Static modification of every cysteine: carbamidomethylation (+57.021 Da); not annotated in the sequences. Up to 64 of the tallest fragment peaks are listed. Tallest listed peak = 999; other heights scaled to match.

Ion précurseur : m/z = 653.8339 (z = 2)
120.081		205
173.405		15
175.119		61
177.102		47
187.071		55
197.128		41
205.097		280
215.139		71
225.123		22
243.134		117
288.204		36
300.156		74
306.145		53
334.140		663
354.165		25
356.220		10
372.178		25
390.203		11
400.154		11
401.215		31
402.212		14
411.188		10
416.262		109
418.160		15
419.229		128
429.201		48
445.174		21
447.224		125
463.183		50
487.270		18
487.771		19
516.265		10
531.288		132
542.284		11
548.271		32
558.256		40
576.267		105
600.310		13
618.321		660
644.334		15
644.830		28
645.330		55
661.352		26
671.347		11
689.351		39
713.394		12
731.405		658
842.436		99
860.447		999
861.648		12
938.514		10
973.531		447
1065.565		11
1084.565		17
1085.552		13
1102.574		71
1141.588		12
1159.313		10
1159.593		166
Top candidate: FGEIELSDQLR
Probability correct: 99%
Mass error: -2.5 ppm | Explained intensity: 94% | Backbone bonds with an ion: 10 of 10 | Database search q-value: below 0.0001 | Source protein: Prolyl tripeptidyl peptidase (ptpA2, A0A0D8FVB9) | Residues: 527-537 | Species: Ferrimicrobium acidiphilum | Precursor neutral mass: 1305.653 Da | Stretches of unproven order: none
Fragment annotation: y7 = 860.447; b3 = 334.140; y5 = 618.321; y6 = 731.405; y8 = 973.531; b2 = 205.097; immonium F = 120.081; y10 = 1159.593; y4 = 531.288; a4 = 419.229; b4 = 447.224; internal-EI = 243.134; y3 = 416.262; b5 = 576.267; y7-H2O = 842.436; internal-GEI = 300.156; y9 = 1102.574; internal-EI-CO = 215.139; y1 = 175.119; internal-GE = 187.071; a3 = 306.145; internal-GEIE = 429.201; a2 = 177.102; b5-H2O = 558.256; b6 = 689.351; y2 = 288.204; a5 = 548.271; p-H2O++ = 644.830; a6 = 661.352; internal-EIE-H2O = 354.165; internal-EIE = 372.178; internal-EI-H2O = 225.123; y8++ 13C = 487.771; y8++ = 487.270; y9-H2O = 1084.565; y9-NH3 = 1085.552; y5-H2O = 600.310; y6-H2O = 713.394; y10-H2O = 1141.588; b6-H2O = 671.347; internal-IEL = 356.220

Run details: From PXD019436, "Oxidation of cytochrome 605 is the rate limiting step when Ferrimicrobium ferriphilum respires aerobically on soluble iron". The biological source of the sample is Ferrimicrobium acidiphilum DSM 19497. enzyme=trypsin. The fragmentation method was HCD, and the measurements were made on Orbitrap Fusion.